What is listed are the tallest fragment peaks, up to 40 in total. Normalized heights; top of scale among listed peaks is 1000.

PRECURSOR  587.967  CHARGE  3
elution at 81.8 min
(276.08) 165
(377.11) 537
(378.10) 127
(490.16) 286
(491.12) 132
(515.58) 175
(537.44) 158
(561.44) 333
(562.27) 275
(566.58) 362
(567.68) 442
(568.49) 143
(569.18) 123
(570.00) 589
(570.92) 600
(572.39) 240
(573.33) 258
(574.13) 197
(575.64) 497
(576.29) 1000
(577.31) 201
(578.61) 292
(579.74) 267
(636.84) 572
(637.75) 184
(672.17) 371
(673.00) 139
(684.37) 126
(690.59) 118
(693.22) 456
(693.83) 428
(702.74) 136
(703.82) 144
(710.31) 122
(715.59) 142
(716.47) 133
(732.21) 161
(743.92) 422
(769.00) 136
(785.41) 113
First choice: [+57.0215]-GTGTDEDALIEILTTR (prob. 0.30)
Measured neutral mass: 1760.879 Da
Annotation: y(2) (276.08), y(3) (377.11), y(3) isotope (378.10), y(4) (490.16), b(10)++ or y(9)++ (515.58), b(12)++ (636.84), b(13)-H2O++ (684.37), b(13)++ (693.22), y(6) (732.21), b(14)++ (743.92), b(15)-H2O++ (785.41)

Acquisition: Proteins were proteolysed with trypsin. Ion dissociation was performed by CID. Fragment tolerance: 0.5 m/z.